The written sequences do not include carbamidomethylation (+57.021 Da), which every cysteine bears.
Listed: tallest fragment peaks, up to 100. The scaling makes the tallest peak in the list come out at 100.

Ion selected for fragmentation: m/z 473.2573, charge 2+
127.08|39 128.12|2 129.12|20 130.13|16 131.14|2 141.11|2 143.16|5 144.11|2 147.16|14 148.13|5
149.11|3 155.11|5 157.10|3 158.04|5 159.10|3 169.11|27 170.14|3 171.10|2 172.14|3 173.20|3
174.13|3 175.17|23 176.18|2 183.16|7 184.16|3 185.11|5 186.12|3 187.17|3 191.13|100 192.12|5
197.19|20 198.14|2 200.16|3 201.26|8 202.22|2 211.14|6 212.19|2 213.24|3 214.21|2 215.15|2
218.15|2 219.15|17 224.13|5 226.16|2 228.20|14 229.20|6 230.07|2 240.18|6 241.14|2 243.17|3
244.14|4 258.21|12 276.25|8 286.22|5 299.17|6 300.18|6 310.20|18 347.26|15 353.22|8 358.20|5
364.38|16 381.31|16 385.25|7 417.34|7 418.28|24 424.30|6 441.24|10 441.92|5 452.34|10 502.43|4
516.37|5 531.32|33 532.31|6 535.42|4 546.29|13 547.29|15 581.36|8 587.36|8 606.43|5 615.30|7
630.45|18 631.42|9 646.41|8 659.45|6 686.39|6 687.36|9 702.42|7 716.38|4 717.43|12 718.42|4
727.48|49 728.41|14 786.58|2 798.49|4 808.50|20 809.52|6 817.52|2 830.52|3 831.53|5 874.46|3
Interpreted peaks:
ion	m/z
y1 +K	147.16
y2 +E	276.25
y3 +A	347.26
y4 +A	418.28
y5 +L	531.32
y6 +V	630.45
y7 +P	727.48
y7^2	364.38
y8 +A	798.49
b2 +M[Oxidation]A	219.15
y1-H2O	129.12
y2-H2O	258.21
b6-H2O	581.36
a2	191.13
y5 iso1	532.31
y6 iso1	631.42
y7 iso1	728.41
Proposed peptide: M[Oxidation]APVLAAEK
Conf.: 99%
Mods: oxidation on M1 | Formula: C41H72N10O13S | Theoretical neutral mass: 944.5001 Da | Explained intensity: 40% | Bonds covered: 8 of 8 | Source protein: Putative Rieske 2Fe-2S iron-sulfur protein MSMEG_6410/MSMEI_6242 (MSMEG_6410, A0R635) | Taxon: Mycolicibacterium smegmatis

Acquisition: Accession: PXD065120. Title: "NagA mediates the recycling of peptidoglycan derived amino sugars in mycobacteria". Sampled organism(s): Mycolicibacterium smegmatis. Experimental condition: material: whole cells; medium: Middlebrook 7H9; time: mid-exponential phase (OD600 0.8); genotype: wild type. Protease used: trypsin. MS used: Orbitrap Fusion. Expect fragment mass errors of up to 0.5 m/z.